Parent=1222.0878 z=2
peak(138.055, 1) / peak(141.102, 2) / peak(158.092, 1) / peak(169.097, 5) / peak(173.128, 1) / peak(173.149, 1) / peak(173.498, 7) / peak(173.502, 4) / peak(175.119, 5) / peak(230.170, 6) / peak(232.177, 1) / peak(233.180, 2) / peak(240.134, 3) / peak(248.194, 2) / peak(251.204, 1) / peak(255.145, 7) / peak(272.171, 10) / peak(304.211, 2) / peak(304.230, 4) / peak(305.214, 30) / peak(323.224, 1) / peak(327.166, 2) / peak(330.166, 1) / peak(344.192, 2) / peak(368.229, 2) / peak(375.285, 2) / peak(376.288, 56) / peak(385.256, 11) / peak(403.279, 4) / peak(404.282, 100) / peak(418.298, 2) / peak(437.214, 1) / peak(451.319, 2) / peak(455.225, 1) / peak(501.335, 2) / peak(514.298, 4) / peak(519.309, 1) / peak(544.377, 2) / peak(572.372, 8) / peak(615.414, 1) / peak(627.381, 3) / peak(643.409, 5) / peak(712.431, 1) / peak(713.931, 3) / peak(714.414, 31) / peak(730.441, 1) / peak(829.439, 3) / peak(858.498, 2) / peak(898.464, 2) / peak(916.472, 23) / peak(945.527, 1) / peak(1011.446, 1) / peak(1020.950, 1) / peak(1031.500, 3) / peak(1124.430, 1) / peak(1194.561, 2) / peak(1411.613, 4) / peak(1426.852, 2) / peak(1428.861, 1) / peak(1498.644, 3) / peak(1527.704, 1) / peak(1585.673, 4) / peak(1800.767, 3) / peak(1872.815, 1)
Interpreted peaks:
* 141.102 = internal PA-CO
* 158.092 = y1-NH3+
* 169.097 = internal PA
* 175.119 = y1+
* 240.134 = internal PAA
* 255.145 = y2-NH3+
* 272.171 = y2+
* 305.214 = cleaved tag
* 327.166 = internal PAAS
* 330.166 = internal SLE
* 368.229 = y3-NH3+
* 376.288 = a1+
* 385.256 = y3+
* 404.282 = b1+
* 455.225 = internal PAASQ
* 501.335 = b2+
* 514.298 = y4+
* 544.377 = a3+
* 572.372 = b3+
* 615.414 = a4+
* 627.381 = y5+
* 643.409 = b4+
* 712.431 = b5-H2O+
* 714.414 = y6+
* 730.441 = b5+
* 829.439 = y7+
* 858.498 = b6+
* 898.464 = y8-H2O+
* 916.472 = y8+
* 945.527 = b7+
* 1011.446 = y19-H2O++
* 1031.500 = y9+
* 1194.561 = y10+
* 1411.613 = y12+
* 1498.644 = y13+
* 1527.704 = b12+
* 1585.673 = y14+
* 1800.767 = y16+
Proposed sequence: [TMTpro]-VPAASQSSGC[Carbamidomethyl]YDSDSLELPR
Reliability: 99%
Elemental formula: C96[13C]7H164N26[15N]2O38S | Monoisotopic mass: 2442.1658 Da | Error: -1.9 ppm | Share of listed intensity explained: 86% | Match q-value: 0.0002 | Species: Rattus norvegicus | Residues whose order the peaks leave open: G9-C10

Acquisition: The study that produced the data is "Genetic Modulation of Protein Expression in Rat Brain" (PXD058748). This sample is of Rattus norvegicus origin. The sample: material: whole brain. Protein cleavage by trypsin. How were the spectra acquired? On Orbitrap Fusion, using HCD.